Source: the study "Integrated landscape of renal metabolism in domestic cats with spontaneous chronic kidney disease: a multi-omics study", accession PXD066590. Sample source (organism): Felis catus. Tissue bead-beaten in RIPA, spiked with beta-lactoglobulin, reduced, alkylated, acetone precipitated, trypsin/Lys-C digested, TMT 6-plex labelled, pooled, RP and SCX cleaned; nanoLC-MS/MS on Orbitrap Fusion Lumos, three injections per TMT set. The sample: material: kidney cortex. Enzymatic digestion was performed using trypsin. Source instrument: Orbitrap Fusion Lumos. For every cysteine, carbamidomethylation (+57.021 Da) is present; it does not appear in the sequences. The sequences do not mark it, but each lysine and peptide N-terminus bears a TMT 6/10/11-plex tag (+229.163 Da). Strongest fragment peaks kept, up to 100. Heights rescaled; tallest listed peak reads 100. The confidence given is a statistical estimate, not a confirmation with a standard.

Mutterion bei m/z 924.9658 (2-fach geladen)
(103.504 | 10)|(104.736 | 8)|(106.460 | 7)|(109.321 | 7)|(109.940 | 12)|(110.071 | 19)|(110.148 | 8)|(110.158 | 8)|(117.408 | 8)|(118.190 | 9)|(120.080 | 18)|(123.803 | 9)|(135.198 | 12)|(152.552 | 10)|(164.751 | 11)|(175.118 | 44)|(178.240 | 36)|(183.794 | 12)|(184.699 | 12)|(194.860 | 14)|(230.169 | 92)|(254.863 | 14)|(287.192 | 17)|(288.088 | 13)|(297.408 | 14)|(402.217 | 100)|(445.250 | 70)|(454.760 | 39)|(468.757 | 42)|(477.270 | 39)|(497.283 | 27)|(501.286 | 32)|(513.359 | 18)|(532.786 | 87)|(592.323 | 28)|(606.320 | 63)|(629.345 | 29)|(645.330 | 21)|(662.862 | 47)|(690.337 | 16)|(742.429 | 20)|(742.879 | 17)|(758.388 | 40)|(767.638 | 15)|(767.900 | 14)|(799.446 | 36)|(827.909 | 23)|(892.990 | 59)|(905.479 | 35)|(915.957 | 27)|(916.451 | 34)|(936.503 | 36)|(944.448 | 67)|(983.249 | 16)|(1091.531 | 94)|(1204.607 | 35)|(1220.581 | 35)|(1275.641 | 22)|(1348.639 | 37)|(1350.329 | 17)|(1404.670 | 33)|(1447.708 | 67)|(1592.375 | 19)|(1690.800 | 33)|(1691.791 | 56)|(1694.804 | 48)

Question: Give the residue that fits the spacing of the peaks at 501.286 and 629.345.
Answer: Difference 128.059, in line with glutamine (Q) (residue mass 128.059).

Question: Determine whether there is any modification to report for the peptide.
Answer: None to report.

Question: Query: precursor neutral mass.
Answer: In daltons, 1847.917, from (m/z − 1.00728) × 2.

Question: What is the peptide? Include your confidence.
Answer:
1. GDVQEGEFIAEGGGVR (confidence 99%)

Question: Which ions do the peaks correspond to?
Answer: 175.118 [y1]; 445.250 [y5]; 645.330 [y7]; 905.479 [y9]; 1220.581 [y12]; 1348.639 [y13]; 1447.708 [y14]; 287.192 [b1]; 402.217 [b2]; 501.286 [b3]; 629.345 [b4]; 758.388 [b5]; 944.448 [b7]; 1091.531 [b8]; 1204.607 [b9]; 1275.641 [b10]; 1404.670 [b11]; 915.957 [parent-H2O²⁺]; 916.451 [parent-NH3²⁺]; 120.080 [imm(F)]; 230.169 [intact tag]

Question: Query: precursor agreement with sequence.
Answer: With a calculated m/z of 924.9681, the error comes to -2.5 ppm.